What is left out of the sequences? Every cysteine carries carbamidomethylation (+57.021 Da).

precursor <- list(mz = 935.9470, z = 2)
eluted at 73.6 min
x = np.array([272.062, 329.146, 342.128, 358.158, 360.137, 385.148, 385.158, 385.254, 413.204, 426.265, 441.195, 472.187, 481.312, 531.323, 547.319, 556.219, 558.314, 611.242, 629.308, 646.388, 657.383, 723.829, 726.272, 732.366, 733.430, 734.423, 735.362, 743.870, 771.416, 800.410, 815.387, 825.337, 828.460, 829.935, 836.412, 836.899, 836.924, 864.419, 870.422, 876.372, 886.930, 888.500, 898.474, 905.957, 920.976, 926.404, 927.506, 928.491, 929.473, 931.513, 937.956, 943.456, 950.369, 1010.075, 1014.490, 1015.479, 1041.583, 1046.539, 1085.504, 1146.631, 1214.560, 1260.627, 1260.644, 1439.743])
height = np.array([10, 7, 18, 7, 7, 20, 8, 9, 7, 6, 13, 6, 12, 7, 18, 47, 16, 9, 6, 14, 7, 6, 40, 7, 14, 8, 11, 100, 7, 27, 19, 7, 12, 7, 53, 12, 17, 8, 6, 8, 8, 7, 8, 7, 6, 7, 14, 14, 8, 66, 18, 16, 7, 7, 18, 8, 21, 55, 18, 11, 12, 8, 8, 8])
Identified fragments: 547.319 [y5]; 646.388 [y6]; 733.430 [y7]; 931.513 [y9]; 1046.539 [y10]; 1260.644 [y12]; 743.870 [y14++]; 800.410 [y15++]; 385.158 [b3]; 611.242 [b5]; 726.272 [b6]; 825.337 [b7]; 735.362 [y14-NH3++]; 342.128 [int. PED]; 413.204 [int. VDPT]; 441.195 [int. PEDV]; 556.219 [int. PEDVD]
First choice: CQ[Ammonia-loss]LPEDVDPTSVTSALR
Reliability: fairly confident
Mass error: +0.9 ppm | Share of listed intensity explained: 47% | Backbone bonds with an ion: 9 of 16 | Protein match: Heat shock protein beta-7 (HSPB7, Q9UBY9) | Location: 126-142 | Species: Homo sapiens | Observed mass: 1869.879 Da

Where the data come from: Sample origin: Homo sapiens. Conditions of this sample: material: esophagogastric junction tissue. The proteins were cleaved with trypsin. The data come from autoflex.